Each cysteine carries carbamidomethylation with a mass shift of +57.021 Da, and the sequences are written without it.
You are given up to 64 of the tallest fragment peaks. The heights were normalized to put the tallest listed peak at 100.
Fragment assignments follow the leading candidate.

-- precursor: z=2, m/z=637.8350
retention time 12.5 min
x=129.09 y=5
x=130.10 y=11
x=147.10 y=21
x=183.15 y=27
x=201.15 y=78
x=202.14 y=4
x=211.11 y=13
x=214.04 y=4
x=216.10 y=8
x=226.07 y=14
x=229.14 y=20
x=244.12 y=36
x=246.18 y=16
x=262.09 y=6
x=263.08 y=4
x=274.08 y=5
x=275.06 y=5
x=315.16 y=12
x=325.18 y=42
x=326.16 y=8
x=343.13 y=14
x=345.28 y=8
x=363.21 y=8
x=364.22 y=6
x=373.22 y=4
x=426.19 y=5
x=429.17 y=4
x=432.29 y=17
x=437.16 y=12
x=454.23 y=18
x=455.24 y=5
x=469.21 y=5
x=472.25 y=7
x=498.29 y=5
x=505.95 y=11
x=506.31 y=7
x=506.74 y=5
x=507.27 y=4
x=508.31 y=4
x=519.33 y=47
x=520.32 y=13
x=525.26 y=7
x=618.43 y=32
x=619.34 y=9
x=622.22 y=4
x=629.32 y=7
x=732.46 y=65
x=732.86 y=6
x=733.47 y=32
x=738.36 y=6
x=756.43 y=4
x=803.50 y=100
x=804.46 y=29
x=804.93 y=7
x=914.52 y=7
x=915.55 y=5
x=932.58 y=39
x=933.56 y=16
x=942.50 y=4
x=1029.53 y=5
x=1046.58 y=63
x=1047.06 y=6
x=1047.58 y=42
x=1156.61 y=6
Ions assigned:
147.10	y1 +K
246.18	y2 +V
345.28	y3 +V
432.29	y4 +S
519.33	y5 +S
618.43	y6 +V
732.46	y7 +N
803.50	y8 +A
932.58	y9 +E
1046.58	y10 +N
229.14	b2 +EV
343.13	b3 +N
472.25	b4 +E
756.43	b7 +ANV
129.09	y1-H2O
130.10	y1-NH3
914.52	y9-H2O
211.11	b2-H2O
325.18	b3-H2O
454.23	b4-H2O
525.26	b5-H2O
738.36	b7-H2O
201.15	a2
315.16	a3
520.32	y5 iso1
619.34	y6 iso1
804.46	y8 iso1
933.56	y9 iso1
What it could be:
1. EVNEANVSSVVK 99%
Formula: C53H91N15O21
Monoisotopic mass: 1273.6514 Da
Precursor error: +3.2 ppm
Cleavages seen: 10 of 11

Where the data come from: organism=Nitrosopumilus maritimus SCM1. The sample: strain: SCM1; material: whole cells; medium: trace metal clean medium with 1 mM ammonia. Cleaved with trypsin. Acquisition was done on Orbitrap Fusion. Fragment m/z values are accurate only to about 0.5.